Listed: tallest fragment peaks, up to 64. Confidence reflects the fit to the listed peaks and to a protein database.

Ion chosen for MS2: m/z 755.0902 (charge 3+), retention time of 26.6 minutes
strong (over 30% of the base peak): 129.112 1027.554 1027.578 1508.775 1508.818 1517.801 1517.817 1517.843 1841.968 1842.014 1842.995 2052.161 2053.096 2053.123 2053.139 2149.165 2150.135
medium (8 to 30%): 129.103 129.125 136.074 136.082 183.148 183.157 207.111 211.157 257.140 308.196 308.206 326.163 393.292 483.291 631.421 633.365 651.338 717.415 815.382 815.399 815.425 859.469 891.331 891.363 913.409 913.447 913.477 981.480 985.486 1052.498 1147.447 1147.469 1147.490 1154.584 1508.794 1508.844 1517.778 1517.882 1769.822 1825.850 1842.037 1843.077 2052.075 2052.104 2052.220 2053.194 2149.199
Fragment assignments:
981.480,y10
1052.498,y11
1517.817,y15
1842.995,y18
2053.123,y20
2150.135,y21
308.196,b3
631.421,b6
913.477,y18-NH3 2+
183.148,a2
129.112,R immonium
Candidate: LPPLPLDPVLRAPGGRPAPSQD, fairly confident, 90%
PTMs: none | Formula: C102H167N29O29 | Theoretical neutral mass: 2262.2485 Da | Mass error: +0.1 ppm | Share of listed intensity explained: 21% | Bond coverage: 8 of 21 | From protein: Solute carrier family 38 member 10 (SLC38A10, Q9HBR0) | Residues whose order the peaks leave open: P5-L6, P8-R11, P13-D22

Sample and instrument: Species of origin: Homo sapiens. Sample conditions: run type: fraction series; strain: IHW09090; material: HLA-homozygous B lymphoblastoid cells; medium: RPMI with 15% fetal bovine serum and sodium pyruvate; extract: HLA-DQ-bound peptides (SPVL3 antibody affinity eluate); fraction: RP-HPLC fraction 23. Keep in mind that nobody digested this sample with a protease before measuring it. These spectra were measured on TripleTOF 5600.